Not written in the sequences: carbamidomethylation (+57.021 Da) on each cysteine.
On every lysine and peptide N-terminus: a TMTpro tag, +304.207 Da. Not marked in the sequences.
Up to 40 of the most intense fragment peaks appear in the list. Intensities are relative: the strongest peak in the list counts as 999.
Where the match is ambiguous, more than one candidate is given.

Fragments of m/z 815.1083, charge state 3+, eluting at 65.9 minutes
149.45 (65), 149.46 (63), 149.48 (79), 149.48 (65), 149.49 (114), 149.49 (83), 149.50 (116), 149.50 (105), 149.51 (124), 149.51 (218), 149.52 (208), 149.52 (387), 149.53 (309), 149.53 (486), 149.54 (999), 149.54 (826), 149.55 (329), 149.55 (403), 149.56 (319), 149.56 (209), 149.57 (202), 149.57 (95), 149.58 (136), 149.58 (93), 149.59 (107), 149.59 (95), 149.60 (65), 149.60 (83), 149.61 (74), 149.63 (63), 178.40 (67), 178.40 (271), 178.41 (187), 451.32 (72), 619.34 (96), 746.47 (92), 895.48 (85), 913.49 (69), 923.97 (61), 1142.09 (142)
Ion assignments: -
First choice: unidentified

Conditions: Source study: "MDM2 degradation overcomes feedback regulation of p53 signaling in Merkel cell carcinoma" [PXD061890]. Organism of origin: Homo sapiens. The proteins were cleaved with trypsin. Mass spectrometer: Orbitrap Fusion Lumos. Fragmentation method: HCD.